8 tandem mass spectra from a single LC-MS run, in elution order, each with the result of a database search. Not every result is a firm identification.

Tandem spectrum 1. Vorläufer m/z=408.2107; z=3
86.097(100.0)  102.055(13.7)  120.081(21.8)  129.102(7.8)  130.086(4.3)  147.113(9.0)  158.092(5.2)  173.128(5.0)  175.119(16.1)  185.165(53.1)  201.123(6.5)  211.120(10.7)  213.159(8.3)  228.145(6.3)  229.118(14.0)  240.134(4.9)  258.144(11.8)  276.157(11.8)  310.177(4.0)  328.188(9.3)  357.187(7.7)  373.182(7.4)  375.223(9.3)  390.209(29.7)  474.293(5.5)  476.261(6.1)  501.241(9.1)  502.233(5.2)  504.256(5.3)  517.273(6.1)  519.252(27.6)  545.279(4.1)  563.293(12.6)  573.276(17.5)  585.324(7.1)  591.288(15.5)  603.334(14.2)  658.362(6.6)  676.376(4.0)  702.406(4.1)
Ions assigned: L/I immonium = 86.097, E immonium = 102.055, F immonium = 120.081, y_1-NH3 = 158.092, internal-SL-CO = 173.128, y_1 = 175.119, internal-SL = 201.123, b_2-NH3 = 211.120, b_2 = 228.145, b_3 = 357.187, y_3-NH3 = 373.182, y_3 = 390.209, a_4 = 476.261, y_4-H2O = 501.241, b_4 = 504.256, y_4 = 519.252, a_5 = 563.293, b_5-H2O = 573.276, b_5 = 591.288
Best candidate: AREFSLENTR
Confidence: almost certain
Modifications: none
Error: +0.1 ppm
Explained intensity: 61%
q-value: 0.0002
Species: Priestia megaterium

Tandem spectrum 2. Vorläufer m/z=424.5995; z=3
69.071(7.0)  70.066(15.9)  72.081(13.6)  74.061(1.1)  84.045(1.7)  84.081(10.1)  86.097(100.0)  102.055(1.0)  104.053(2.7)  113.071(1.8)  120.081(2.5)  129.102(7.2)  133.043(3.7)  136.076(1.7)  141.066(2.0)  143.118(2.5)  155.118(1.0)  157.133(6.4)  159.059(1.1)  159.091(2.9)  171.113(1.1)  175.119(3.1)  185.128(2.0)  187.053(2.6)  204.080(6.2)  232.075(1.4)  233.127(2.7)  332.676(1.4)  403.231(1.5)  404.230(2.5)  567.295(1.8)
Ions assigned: P immonium = 70.066, V immonium = 72.081, y_1++ = 74.061, Q-NH3 immonium = 84.045, K-NH3 immonium = 84.081, L/I immonium = 86.097, F immonium = 120.081, b_2++ = 129.102, internal-GI-CO = 143.118, internal-GI = 171.113, y_8++ = 403.231
Best candidate: KKLPFGIGQVGK
Confidence: more likely than not

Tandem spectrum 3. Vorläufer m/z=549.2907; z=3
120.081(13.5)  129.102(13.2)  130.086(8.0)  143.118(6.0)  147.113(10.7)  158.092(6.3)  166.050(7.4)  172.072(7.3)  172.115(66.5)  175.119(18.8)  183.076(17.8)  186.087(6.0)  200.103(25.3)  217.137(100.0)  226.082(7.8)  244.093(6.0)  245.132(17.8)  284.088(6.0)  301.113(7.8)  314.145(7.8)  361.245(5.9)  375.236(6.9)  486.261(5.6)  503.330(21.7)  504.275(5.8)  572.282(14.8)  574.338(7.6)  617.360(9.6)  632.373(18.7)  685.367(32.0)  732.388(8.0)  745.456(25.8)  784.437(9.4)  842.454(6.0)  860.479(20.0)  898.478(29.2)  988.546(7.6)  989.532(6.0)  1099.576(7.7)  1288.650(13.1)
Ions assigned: y_1-H2O = 129.102, y_1-NH3 = 130.086, y_1 = 147.113, internal-GN = 172.072, a_2 = 217.137, internal-NE-H2O = 226.082, internal-NE = 244.093, b_2 = 245.132, internal-GNE = 301.113, y_8-NH3++ = 486.261, y_4 = 503.330, y_5 = 632.373, y_6 = 745.456, y_7 = 860.479, y_8 = 988.546, y_9-H2O = 1099.576, y_11 = 1288.650
Best candidate: MIIGNEQDLESLRK
Confidence: almost certain
Modifications: none
Error: -0.1 ppm
Explained intensity: 48%
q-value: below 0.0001

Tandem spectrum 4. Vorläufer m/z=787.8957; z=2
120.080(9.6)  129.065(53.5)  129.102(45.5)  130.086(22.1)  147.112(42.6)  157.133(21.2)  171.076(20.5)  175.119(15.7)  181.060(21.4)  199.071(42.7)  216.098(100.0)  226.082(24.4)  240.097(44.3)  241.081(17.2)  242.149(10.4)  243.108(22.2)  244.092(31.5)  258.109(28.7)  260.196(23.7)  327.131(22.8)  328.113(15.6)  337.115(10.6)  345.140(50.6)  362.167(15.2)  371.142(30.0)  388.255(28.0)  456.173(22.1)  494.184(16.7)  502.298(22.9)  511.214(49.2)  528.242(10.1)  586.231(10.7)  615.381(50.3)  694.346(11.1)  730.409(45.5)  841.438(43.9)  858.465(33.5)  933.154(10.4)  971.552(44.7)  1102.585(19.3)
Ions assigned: internal-GA = 129.065, y_1-H2O = 129.102, y_1-NH3 = 130.086, y_1 = 147.112, b_2-NH3 = 199.071, b_2 = 216.098, internal-NE-H2O = 226.082, internal-EQ-H2O = 240.097, internal-IQ = 242.149, internal-NGA = 243.108, internal-NE = 244.092, internal-EQ = 258.109, y_2 = 260.196, b_3-H2O = 327.131, b_3-NH3 = 328.113, b_3 = 345.140, y_4 = 388.255, b_4-NH3 = 456.173, y_5 = 502.298, b_5-H2O = 586.231, y_6 = 615.381, y_7 = 730.409, y_8-NH3 = 841.438, y_8 = 858.465, y_9 = 971.552, y_10 = 1102.585
Best candidate: TNEQMIQDLNGALK
Confidence: almost certain
Modifications: none
Error: -0.1 ppm
Explained intensity: 78%
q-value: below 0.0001
Species: Priestia megaterium

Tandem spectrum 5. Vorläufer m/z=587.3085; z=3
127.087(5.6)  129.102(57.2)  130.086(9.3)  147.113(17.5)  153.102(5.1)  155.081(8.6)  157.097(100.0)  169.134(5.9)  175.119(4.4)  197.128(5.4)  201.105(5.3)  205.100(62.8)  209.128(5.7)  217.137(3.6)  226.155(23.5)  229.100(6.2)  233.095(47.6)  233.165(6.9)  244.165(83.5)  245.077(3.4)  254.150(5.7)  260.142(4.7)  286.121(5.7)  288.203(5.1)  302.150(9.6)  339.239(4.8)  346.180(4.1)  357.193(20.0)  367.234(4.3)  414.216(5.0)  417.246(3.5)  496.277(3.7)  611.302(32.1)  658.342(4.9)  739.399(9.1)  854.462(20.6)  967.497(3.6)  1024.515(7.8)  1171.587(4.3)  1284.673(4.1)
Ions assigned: internal-GP-CO = 127.087, y_1-H2O = 129.102, y_1-NH3 = 130.086, y_1 = 147.113, internal-GP = 155.081, internal-VG = 157.097, internal-PV-CO = 169.134, internal-PV = 197.128, internal-PM-CO = 201.105, a_2 = 205.100, y_2-H2O = 226.155, internal-PM = 229.100, b_2 = 233.095, y_2 = 244.165, internal-ED = 245.077, internal-PVG = 254.150, internal-MK = 260.142, internal-GPM = 286.121, internal-FGP = 302.150, b_3 = 346.180, internal-PMK = 357.193, internal-PVGL = 367.234, internal-GPMK = 414.216, internal-PVGLE = 496.277, internal-PVGLED = 611.302, y_6 = 658.342, y_7-H2O = 739.399, y_8 = 854.462
Best candidate: TMLFGPMKPVGLEDPK
Confidence: highly likely
Modifications: none
Error: -0.7 ppm
Explained intensity: 91%
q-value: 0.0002
Species: Priestia megaterium

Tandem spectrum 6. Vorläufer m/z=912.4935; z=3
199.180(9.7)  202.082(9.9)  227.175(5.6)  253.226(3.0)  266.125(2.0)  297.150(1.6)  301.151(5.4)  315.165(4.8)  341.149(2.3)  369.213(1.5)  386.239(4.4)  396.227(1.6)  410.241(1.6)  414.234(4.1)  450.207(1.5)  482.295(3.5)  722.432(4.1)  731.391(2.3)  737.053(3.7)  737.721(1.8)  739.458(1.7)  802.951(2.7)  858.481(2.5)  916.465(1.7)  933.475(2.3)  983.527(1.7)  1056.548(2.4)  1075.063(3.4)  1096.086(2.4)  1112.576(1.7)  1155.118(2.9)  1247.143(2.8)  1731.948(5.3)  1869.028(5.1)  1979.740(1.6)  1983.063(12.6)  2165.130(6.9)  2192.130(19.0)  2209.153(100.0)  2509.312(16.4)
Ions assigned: a_2 = 199.180, internal-SN = 202.082, b_2 = 227.175, internal-HQ = 266.125, internal-SNV = 301.151, internal-LSN = 315.165, b_4-H2O = 410.241, internal-LSNV = 414.234, y_6-NH3 = 722.432, y_6 = 739.458, b_17++ = 933.475, y_17-NH3++ = 983.527, y_18++ = 1056.548, y_19-H2O++ = 1096.086, y_10-NH3 = 1112.576, y_15 = 1731.948, y_16 = 1869.028, y_17 = 1983.063, y_19-NH3 = 2192.130, y_19 = 2209.153, y_22 = 2509.312
Best candidate: ILSNVPENHQTLLFSATMPTPIRR
Confidence: highly likely
Modifications: none
Error: -0.1 ppm
Explained intensity: 81%
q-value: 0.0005
Species: Priestia megaterium

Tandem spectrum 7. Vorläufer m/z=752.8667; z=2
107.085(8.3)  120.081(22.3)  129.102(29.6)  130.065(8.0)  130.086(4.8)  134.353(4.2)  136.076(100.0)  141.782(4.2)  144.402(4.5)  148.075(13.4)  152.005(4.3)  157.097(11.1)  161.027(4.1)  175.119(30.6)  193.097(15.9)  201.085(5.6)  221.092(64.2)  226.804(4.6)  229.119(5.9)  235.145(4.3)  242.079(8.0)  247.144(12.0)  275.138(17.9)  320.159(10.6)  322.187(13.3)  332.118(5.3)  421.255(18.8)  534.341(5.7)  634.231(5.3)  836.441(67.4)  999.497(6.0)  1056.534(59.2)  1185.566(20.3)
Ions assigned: F immonium = 120.081, internal-GV-CO = 129.102, Y immonium = 136.076, internal-GV = 157.097, y_1 = 175.119, a_2 = 193.097, b_2 = 221.092, internal-VE = 229.119, internal-VF = 247.144, b_3 = 320.159, y_2 = 322.187, y_3 = 421.255, y_4 = 534.341, y_7 = 836.441, y_8 = 999.497, y_9 = 1056.534, y_10 = 1185.566
Best candidate: YGVEGYGNMIVFR
Confidence: almost certain
Modifications: none
Error: +0.5 ppm
Explained intensity: 82%
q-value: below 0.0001
Species: Priestia megaterium

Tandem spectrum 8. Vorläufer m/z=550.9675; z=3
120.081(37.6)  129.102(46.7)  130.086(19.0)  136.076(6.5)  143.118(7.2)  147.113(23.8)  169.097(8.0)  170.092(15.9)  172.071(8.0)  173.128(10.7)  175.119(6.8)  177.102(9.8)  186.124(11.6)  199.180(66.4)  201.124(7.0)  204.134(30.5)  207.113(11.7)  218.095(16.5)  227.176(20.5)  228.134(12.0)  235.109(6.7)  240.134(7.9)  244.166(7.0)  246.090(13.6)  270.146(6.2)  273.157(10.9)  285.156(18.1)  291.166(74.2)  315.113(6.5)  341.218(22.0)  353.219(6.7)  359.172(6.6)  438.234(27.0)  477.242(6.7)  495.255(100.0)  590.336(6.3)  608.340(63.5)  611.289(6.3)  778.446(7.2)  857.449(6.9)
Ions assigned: F immonium = 120.081, y_1-H2O = 129.102, y_1-NH3 = 130.086, y_1 = 147.113, internal-NG = 172.071, internal-SI-CO = 173.128, y_2-H2O = 186.124, a_2 = 199.180, internal-SI = 201.124, y_2 = 204.134, internal-FS-CO = 207.113, internal-NM-CO = 218.095, b_2 = 227.176, internal-LN = 228.134, internal-FS = 235.109, internal-NM = 246.090, y_3-H2O = 273.157, internal-ING = 285.156, y_3 = 291.166, b_3 = 341.218, internal-LNM = 359.172, y_4 = 438.234, y_5-H2O = 477.242, y_5 = 495.255, y_6 = 608.340, y_8 = 778.446
Best candidate: ILNMSSINGLIGFSGK
Confidence: almost certain
Modifications: none
Error: -0.2 ppm
Explained intensity: 86%
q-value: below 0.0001
Species: Priestia megaterium

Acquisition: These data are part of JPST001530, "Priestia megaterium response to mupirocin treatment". This sample is of Priestia megaterium NBRC 15308 = ATCC 14581 origin. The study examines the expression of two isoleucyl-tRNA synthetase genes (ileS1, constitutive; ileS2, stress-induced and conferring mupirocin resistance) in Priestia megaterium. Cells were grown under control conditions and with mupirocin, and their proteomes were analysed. Experimental condition: strain: NBRC 15308 (ATCC 14581). Proteolytic enzyme: trypsin. Instrument = Q Exactive.